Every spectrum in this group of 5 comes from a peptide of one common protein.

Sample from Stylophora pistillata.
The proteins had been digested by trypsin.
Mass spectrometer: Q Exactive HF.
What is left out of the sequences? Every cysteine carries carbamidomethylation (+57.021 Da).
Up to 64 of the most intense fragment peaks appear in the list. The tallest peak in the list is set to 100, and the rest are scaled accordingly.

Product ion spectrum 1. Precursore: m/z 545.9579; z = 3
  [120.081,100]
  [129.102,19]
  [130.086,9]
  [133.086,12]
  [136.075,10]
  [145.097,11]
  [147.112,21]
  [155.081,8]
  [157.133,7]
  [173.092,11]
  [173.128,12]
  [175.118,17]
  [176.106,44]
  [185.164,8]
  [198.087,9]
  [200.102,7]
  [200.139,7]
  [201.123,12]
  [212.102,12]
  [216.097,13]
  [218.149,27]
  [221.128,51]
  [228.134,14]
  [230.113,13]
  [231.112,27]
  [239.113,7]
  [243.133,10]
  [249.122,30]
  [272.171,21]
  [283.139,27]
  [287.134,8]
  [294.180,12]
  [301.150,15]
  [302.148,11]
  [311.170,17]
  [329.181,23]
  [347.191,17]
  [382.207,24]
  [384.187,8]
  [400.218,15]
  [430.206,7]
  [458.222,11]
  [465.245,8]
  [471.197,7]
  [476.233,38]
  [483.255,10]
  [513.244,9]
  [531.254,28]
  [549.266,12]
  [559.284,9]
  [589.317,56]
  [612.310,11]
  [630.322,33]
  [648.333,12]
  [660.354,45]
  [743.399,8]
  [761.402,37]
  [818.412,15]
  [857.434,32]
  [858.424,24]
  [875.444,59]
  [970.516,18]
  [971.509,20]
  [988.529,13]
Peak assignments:
  147.112 y1
  218.149 y2
  347.191 y3
  476.233 y4
  589.317 y5
  660.354 y6
  761.402 y7
  875.444 y8
  988.529 y9
  249.122 b2
  549.266 b6
  648.333 b7
  129.102 y1-H2O
  130.086 y1-NH3
  200.139 y2-H2O
  201.123 y2-NH3
  329.181 y3-H2O
  458.222 y4-H2O
  857.434 y8-H2O
  970.516 y9-H2O
  971.509 y9-NH3
  231.112 b2-H2O
  302.148 b3-H2O
  430.206 b5-H2O
  531.254 b6-H2O
  630.322 b7-H2O
  743.399 b8-H2O
  858.424 b9-NH3
  221.128 a2
  145.097 int TA-CO
  155.081 int TA-H2O
  173.092 int TA
  198.087 int NT-H2O
  200.102 int AGA
  212.102 int TAG-H2O
  216.097 int NT
  228.134 int IN
  230.113 int TAG
  243.133 int IE
  287.134 int NTA
  301.150 int TAGA
  400.218 int INTA
  120.081 imm(F)
Leading candidate: FTAGATVINTAIEEAK
P(correct): 99%

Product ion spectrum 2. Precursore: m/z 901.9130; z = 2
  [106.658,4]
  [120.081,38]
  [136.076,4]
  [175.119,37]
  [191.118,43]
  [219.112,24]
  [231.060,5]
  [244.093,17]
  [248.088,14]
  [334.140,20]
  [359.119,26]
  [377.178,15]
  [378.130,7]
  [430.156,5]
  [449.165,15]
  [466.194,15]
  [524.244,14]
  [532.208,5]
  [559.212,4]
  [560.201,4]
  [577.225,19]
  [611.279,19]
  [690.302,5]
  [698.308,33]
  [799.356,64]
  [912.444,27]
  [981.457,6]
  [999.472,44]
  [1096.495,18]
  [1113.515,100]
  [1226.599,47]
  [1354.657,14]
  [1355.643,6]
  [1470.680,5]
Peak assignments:
  175.119 y1
  377.178 y3
  524.244 y4
  611.279 y5
  698.308 y6
  799.356 y7
  912.444 y8
  999.472 y9
  1113.515 y10
  1226.599 y11
  1354.657 y12
  219.112 b2
  334.140 b3
  449.165 b4
  577.225 b5
  690.302 b6
  981.457 y9-H2O
  1096.495 y10-NH3
  559.212 b5-H2O
  560.201 b5-NH3
  191.118 a2
  231.060 int DD
  244.093 int DQ
  359.119 int DDQ
  378.130 int FDD
  120.081 imm(F)
Leading candidate: AFDDQINSLTSSFSDR
P(correct): 99%

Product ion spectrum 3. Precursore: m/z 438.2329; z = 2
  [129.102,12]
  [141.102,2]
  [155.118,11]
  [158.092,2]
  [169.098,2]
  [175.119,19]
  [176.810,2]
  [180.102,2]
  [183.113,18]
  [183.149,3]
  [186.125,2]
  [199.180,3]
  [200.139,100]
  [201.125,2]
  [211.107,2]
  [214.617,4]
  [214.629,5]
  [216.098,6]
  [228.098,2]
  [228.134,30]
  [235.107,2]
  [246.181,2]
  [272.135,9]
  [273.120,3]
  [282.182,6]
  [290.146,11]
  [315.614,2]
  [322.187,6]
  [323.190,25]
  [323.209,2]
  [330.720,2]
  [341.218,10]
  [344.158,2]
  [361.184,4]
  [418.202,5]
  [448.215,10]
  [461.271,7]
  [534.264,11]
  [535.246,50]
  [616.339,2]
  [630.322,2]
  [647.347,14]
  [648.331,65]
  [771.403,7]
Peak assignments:
  175.119 y1
  290.146 y2
  361.184 y3
  448.215 y4
  535.246 y5
  648.331 y6
  228.134 b2
  341.218 b3
  158.092 y1-NH3
  272.135 y2-H2O
  273.120 y2-NH3
  344.158 y3-NH3
  216.098 y4-NH3++
  630.322 y6-H2O
  211.107 b2-NH3
  323.209 b3-H2O
  200.139 a2
  183.113 int LS-H2O
  201.125 int LS
Leading candidate: NLLSSAN[+0.9840]R
P(correct): 99%

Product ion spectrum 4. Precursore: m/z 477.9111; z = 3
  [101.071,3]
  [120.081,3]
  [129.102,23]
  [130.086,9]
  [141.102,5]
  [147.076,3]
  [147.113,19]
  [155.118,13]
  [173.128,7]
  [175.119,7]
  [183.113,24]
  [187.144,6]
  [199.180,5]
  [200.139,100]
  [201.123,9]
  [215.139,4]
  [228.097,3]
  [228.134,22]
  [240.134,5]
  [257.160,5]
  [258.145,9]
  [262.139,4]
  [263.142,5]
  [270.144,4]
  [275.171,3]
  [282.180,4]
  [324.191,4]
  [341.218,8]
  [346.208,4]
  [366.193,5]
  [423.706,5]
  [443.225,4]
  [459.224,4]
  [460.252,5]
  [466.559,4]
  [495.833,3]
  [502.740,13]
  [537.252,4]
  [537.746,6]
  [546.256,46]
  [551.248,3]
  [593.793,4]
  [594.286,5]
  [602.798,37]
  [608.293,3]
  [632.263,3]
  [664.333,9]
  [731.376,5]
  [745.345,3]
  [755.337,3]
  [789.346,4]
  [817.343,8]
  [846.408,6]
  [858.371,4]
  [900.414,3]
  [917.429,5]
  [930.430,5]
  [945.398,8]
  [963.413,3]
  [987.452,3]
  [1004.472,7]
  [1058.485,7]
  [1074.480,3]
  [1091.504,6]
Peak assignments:
  147.113 y1
  275.171 y2
  346.208 y3
  460.252 y4
  731.376 y6
  366.193 y6++
  846.408 y7
  423.706 y7++
  459.224 y8++
  1004.472 y9
  502.740 y9++
  1091.504 y10
  546.256 y10++
  602.798 y11++
  228.134 b2
  341.218 b3
  129.102 y1-H2O
  130.086 y1-NH3
  257.160 y2-H2O
  258.145 y2-NH3
  443.225 y4-NH3
  900.414 y8-NH3
  987.452 y9-NH3
  1074.480 y10-NH3
  537.252 y10-H2O++
  537.746 y10-NH3++
  593.793 y11-H2O++
  594.286 y11-NH3++
  324.191 b3-NH3
  200.139 a2
  173.128 int LS-CO
  183.113 int LS-H2O
  201.123 int LS
  101.071 imm(Q)
Leading candidate: NLLSSAN[+0.9840]RDNAQK
P(correct): 99%

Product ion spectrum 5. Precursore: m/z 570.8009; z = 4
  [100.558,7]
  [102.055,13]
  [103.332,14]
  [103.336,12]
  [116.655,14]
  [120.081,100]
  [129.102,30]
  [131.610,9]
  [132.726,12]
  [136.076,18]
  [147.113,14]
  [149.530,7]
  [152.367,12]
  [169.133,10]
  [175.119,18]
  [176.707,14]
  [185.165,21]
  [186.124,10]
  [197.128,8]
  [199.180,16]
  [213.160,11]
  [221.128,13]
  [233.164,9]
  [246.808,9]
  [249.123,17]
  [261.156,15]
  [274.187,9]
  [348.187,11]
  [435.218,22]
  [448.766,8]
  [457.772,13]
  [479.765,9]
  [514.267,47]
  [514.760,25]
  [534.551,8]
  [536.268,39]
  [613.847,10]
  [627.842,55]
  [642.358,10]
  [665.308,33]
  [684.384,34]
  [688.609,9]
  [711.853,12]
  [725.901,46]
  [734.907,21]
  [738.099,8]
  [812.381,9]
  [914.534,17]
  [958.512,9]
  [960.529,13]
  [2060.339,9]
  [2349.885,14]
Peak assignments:
  147.113 y1
  261.156 y3
  348.187 y4
  435.218 y5
  536.268 y6
  665.308 y7
  812.381 y8
  213.160 b2
  642.358 b6
  514.760 b9++
  627.842 b11++
  684.384 b12++
  734.907 b13++
  129.102 y1-H2O
  186.124 y2-H2O
  725.901 b13-H2O++
  185.165 a2
  221.128 int TF-CO
  249.123 int TF
  102.055 imm(E)
  120.081 imm(F)
Leading candidate: VLTGRN[+0.9840]DRDLILTFETSSGGK
P(correct): 95%

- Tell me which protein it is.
  Matrilin-3 (MATN3, A0A2B4SV97).

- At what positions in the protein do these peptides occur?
  AFDDQINSLTSSFSDR (75-90), FTAGATVINTAIEEAK (107-122), NLLSSANR (123-130), NLLSSANRDNAQK (123-135), VLTGRNDRDLILTFETSSGGK (187-207).

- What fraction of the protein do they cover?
  66 of 273 residues (24%).